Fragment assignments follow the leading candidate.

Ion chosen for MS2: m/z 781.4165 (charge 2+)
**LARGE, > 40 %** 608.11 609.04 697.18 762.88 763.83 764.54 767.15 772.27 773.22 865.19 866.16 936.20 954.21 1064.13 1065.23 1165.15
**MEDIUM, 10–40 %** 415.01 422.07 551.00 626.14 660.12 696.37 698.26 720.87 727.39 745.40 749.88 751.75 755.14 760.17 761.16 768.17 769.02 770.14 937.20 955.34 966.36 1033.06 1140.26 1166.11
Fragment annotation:
772.27	prec-H2O++
608.11	y6+ or b7-H2O+
865.19	y9+
697.18	b8+
936.20	y10+
1165.15	y13+
954.21	b11+
1064.13	y12+
1065.23	y12+ 13C
866.16	y9+ 13C
1166.11	y13+ 13C
720.87	y7+
937.20	y10+ 13C
696.37	y15++
698.26	b8+ 13C
422.07	y4+
551.00	y5+
760.17	y8-H2O+
1140.26	b13+
626.14	b7+
955.34	b11+ 13C
Putative peptide: VALITGAASGIGECTAK
Posterior probability: 99%
Error: +0.2 ppm | Neutral mass: 1560.818 Da

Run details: Untargeted LC-MS runs of samples labelled Opuntia (prickly pear cactus), in two groups coded E and EndoR that were acquired on different occasions. Proteins were digested with trypsin. Fragmentation was carried out by CID. The fragment scans are low resolution (about ±0.5 m/z).